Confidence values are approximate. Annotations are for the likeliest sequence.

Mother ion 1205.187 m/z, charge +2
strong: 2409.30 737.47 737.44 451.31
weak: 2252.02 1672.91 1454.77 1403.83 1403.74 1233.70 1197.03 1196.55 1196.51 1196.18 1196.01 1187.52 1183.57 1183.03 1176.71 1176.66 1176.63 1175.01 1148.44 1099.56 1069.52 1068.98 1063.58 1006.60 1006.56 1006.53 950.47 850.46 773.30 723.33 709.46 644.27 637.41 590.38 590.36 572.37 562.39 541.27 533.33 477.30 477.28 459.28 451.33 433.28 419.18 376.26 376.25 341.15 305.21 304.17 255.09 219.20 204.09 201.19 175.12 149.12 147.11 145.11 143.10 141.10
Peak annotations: 451.31: y(1), 637.41: y(3), 1233.70: y(9), 1403.83: y(11), 1672.91: y(14), 376.25: b(1), 477.30: b(2), 590.38: b(3), 737.44: b(4), 1006.56: b(7), 1063.58: b(8), 1176.66: b(9), 459.28: b(2)-H2O, 572.37: b(3)-H2O, 562.39: a(3), 709.46: a(4), 1196.18: p-H2O^2+, 305.21: whole tag
What it could be:
1. (itraq8)-ATLFPGDGIGPEIAESVK(itraq8) | 0.99
Mods: an iTRAQ 8-plex tag on the N-terminus and an iTRAQ 8-plex tag on K18 | Molecular formula: C95[13C]14H177N25[15N]2O33 | Intensity explained: 28% | Backbone bonds with an ion: 9 of 17 | Neutral mass: 2408.359 Da | Stretches of unproven order: P5-D7, G10-E15, S16-V17

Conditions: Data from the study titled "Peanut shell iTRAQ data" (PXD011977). organism=Arachis hypogaea. Conditions of this sample: run type: fraction series; material: shell; extract: high-pH reversed-phase peptide fraction; itraq channels: mixed treatment conditions. Enzyme used for proteolysis: trypsin. Spectra from TripleTOF 5600.